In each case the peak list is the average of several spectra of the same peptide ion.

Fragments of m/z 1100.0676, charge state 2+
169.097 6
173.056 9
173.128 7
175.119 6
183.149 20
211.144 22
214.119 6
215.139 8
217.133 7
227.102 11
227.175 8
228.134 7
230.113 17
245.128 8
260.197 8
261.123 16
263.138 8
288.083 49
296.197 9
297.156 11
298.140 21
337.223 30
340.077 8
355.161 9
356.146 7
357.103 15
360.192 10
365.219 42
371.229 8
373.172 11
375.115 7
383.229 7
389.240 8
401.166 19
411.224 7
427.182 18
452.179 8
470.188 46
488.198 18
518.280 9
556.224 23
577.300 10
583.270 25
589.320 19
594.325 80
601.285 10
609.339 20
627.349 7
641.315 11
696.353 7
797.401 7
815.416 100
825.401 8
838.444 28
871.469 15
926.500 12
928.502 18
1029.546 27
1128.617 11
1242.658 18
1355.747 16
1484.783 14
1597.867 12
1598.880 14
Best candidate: DGDISILELN(deam)VTLPEAEELK
How sure: 99%
Could also be: -
Matched intensity: 46%; Backbone bonds with an ion: 13 of 19; Residues whose order the peaks leave open: D1-G2, L7-N10, P14-E15, L19-K20
Ion assignments: 815.416 = y7 | 288.083 = b3 | 470.188 = b5-H2O | 1029.546 = y9 | 583.270 = b6-H2O | 556.224 = internal-PEAEE | 298.140 = internal-PEA | 589.320 = y5 | 401.166 = b4 | 488.198 = b5 | 928.502 = y8 | 427.182 = internal-PEAE | 373.172 = a4 | 1128.617 = y10 | 601.285 = b6 | 173.056 = b2 | 518.280 = y4 | 371.229 = y3-H2O | 825.401 = b8-H2O | 389.240 = y3 | 260.197 = y2 | 411.224 = internal-LPEA | 797.401 = y7-H2O | 696.353 = b7-H2O

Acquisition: Derived from Escherichia coli. Spectra were acquired by HCD fragmentation.